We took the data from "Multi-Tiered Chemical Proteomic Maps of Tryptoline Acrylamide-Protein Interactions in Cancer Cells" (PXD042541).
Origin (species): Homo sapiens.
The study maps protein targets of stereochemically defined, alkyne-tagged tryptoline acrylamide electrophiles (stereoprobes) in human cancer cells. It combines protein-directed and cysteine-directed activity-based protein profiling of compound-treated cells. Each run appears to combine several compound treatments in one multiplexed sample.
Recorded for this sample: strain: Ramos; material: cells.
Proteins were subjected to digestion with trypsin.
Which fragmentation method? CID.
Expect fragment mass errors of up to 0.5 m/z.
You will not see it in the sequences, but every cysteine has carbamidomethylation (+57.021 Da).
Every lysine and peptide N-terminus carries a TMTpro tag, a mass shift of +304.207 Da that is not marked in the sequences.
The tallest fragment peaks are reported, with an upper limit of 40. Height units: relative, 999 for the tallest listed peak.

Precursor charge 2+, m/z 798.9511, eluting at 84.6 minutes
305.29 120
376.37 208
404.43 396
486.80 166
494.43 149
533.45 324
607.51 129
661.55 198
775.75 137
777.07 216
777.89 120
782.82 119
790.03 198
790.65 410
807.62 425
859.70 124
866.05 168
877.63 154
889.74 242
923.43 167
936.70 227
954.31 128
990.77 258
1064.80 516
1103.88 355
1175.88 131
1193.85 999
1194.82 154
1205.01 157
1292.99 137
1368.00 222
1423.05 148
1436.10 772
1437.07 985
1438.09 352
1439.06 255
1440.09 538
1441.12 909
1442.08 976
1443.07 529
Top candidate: VEQESLLTAFR, 0.99
Mods: only the fixed ones; Molecular formula: C65[13C]7H118N16[15N]2O22; Theoretical neutral mass: 1595.8844 Da; Backbone bonds with an ion: 9 of 10; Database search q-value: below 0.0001; Protein's organism: Homo sapiens; Order taken from the database: A9-F10
Ion assignments: 305.29 = y2-NH3, 376.37 = a1 or y3-NH3, 404.43 = b1, 494.43 = y4, 533.45 = b2, 607.51 = y5, 661.55 = b3, 790.03 = precursor-H2O 2+, 807.62 = y7, 859.70 = b5-H2O, 877.63 = b5, 936.70 = y8, 990.77 = b6, 1064.80 = y9, 1103.88 = b7, 1175.88 = y10-H2O, 1193.85 = y10, 1194.82 = y10 isotope, 1205.01 = b8, 1423.05 = b10